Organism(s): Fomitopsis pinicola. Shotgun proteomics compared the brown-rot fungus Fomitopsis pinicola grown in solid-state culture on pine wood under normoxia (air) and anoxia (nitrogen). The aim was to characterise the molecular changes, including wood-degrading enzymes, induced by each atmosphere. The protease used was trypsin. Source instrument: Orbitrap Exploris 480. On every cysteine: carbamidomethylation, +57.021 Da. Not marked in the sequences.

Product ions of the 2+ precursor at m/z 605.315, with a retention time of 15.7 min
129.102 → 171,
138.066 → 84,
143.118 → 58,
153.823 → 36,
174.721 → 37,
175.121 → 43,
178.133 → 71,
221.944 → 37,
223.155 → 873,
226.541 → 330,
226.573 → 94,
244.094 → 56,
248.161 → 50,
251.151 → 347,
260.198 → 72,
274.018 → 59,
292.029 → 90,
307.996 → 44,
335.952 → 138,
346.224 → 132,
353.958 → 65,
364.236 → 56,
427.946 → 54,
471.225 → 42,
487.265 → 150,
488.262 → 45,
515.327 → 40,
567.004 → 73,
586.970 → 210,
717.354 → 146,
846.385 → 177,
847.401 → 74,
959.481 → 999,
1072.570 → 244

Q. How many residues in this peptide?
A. 11 residues.

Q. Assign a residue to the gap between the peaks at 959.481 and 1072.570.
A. Subtraction gives 113.089, which matches the residue mass of leucine or isoleucine (L/I) (113.084).

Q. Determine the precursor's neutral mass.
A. 1208.615 Da = 2 × (m/z − 1.00728).

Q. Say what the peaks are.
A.
175.121: y1 +R
487.265: y5
717.354: y7 +TE
959.481: y9 +IE
1072.570: y10 +I
251.151: b2 +HI
364.236: b3 +I
346.224: b3-H2O
223.155: a2

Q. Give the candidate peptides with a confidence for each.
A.
1) HIIETEPAGSR [almost certain]

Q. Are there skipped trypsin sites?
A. None were missed.

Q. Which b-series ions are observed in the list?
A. b2 and b3.

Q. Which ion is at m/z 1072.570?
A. It is y10 at m/z 1072.570: the last 10 residues (IIETEPAGSR), charge 1+.

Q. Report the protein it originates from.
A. GDP-L-fucose synthase (DAEQUDRAFT_769969, A0A165L9U7, Daedalea quercina), residues 21 to 31; number of other genes with the same peptide: 1.